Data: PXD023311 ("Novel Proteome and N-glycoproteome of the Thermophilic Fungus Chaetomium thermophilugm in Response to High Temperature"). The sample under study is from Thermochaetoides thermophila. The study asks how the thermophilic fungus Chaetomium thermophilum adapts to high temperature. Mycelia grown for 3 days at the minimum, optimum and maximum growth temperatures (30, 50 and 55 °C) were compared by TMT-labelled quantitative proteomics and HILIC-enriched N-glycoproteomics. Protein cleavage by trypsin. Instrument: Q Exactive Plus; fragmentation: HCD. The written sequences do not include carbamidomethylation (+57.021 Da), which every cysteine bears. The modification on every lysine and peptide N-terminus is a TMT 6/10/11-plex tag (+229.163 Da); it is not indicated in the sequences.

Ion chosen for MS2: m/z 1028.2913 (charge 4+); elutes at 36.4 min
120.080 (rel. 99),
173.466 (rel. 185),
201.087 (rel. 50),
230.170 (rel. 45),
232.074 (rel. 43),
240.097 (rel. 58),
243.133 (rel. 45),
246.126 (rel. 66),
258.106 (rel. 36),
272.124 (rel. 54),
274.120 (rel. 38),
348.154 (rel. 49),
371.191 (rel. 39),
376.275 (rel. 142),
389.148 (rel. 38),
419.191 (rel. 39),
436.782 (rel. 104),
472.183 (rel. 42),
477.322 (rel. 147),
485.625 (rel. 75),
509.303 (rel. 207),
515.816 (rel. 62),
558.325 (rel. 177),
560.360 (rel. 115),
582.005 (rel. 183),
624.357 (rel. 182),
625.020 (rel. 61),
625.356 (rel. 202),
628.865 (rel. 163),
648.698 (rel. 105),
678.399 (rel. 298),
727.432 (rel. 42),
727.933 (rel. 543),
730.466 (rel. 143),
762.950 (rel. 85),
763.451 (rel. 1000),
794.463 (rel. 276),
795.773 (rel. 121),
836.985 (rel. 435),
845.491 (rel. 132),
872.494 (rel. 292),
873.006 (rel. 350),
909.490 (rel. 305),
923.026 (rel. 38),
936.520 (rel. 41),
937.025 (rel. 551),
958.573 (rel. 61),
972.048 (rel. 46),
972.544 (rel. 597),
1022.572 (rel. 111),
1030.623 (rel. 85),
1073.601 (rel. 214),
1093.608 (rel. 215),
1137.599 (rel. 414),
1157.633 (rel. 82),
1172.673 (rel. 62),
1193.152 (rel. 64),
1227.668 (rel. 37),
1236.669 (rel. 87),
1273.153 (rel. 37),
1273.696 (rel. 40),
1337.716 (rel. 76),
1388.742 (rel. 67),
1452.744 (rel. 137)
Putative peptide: GKLDGTPEVVAFAEALEQACIDTVDIDGIM(+15.99)TK
P(correct): 0.99
Mods: oxidation on M30 | Molecular formula: C171[13C]12H300N39[15N]3O59S2 | Monoisotopic mass: 4109.1521 Da | Precursor mass error: -3.9 ppm | Explained intensity: 76% | Bond coverage: 22 of 31 | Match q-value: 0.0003 | From protein: Isocitrate dehydrogenase [NADP] (CTHT_0046180, G0S9K2) | Species: Chaetomium thermophilum | Measured neutral mass: 4109.136 Da
What each peak is: immonium F = 120.080 | internal-AE = 201.087 | cleaved tag = 230.170 | internal-AC = 232.074 | internal-EQ-18 = 240.097 | internal-LE = 243.133 | internal-CI-28 = 246.126 | internal-EQ = 258.106 | internal-AEA = 272.124 | internal-CI = 274.120 | internal-FAE = 348.154 | internal-LEQ = 371.191 | y1 = 376.275 | internal-CID = 389.148 | internal-AFAE = 419.191 | b4^2+ = 436.782 | y2 = 477.322 | b6^2+ = 515.816 | y3-64 = 560.360 | y3 = 624.357 | b8^2+ = 628.865 | b9^2+ = 678.399 | b10^2+ = 727.933 | y5-64 = 730.466 | b11^2+ = 763.451 | y5 = 794.463 | b12^2+ = 836.985 | y6-64 = 845.491 | y6 = 909.490 | b14^2+ = 937.025 | y7-64 = 958.573 | b15^2+ = 972.544 | y7 = 1022.572 | b6 = 1030.623 | y8-64 = 1073.601 | b17^2+ = 1093.608 | y8 = 1137.599 | b18^2+ = 1157.633 | y9-64 = 1172.673 | b19^2+ = 1193.152 | y9 = 1236.669 | y10 = 1337.716 | y11-64 = 1388.742 | y11 = 1452.744